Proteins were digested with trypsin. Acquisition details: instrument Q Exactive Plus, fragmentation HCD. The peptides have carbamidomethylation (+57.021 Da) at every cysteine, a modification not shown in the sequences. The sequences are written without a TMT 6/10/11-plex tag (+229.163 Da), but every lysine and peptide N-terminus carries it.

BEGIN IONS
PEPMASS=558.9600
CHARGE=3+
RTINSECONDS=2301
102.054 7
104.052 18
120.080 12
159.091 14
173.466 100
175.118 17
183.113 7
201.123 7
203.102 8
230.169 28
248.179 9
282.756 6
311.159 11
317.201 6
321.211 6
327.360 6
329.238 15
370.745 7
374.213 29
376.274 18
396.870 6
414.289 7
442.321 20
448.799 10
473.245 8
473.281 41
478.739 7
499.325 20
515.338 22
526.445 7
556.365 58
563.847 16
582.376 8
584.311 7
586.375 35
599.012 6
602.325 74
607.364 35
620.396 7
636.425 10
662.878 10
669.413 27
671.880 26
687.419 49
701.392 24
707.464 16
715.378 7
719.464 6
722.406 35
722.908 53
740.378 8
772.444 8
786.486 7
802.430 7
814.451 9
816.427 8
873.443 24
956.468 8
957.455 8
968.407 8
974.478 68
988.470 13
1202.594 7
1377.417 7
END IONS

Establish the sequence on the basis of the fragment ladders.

Precursor: m/z 558.9600; charge: 3+; neutral mass: 1673.858 Da.

y ions, from the C-terminus, starting at water plus a proton (19.018):
y1 175.118: +156.100 = R
y3 374.213: +199.095 = a gap that fits A + Q (order open)
y4 473.281: +99.068 = V
y5 602.325: +129.044 = E
y6 701.392: +99.067 = V
y7 816.427: +115.035 = D
y8 873.443: +57.016 = G
y9 988.470: +115.027 = D
Gap between the last y ion and the whole peptide (MH+): 686.40 = an unread stretch

b ladder (N-terminus first), start = proton (1.007):
b1 329.238: +328.231 = V with the terminal +229.16
b2 442.321: +113.083 = L/I
b3 556.365: +114.044 = N
b5 802.430: +246.065 = a gap that fits D + M (order open)
b7 974.478: +172.048 = a gap that fits D + G (order open)
b9 1202.594: +228.116 = a gap that fits D + L/I, or E + V (order open)

Joining the ladders at b 556.365 and y 988.470: 131.04 = M

Combined: VLNMDGDVEV<199.095>R. These steps give only the mass of each gap. Leu and Ile weigh the same, so both are written L.

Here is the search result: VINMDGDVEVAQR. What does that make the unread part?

- AQ: calculated 199.096, observed 199.095
Total: 1673.861 Da calculated, 1673.858 Da from the precursor.

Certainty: 99%
Fragment annotation: immonium E (102.054), immonium M (104.052), y1 (175.118), intact tag (230.169), b1 (329.238), y3 (374.213), b2 (442.321), y4 (473.281), b3 (556.365), y5-H2O (584.311), y5 (602.325), y6 (701.392), b5 (802.430), y7 (816.427), y8 (873.443), b7-H2O (956.468), b7-NH3 (957.455), b7 (974.478), y9 (988.470), b9 (1202.594)
Looks chimeric with: ALTATVTESETYKK/4 at m/z 558.08, with y1 (376.274), b2 (414.289), b3 (515.338), b4 (586.375), b5 (687.419), b6 (786.486)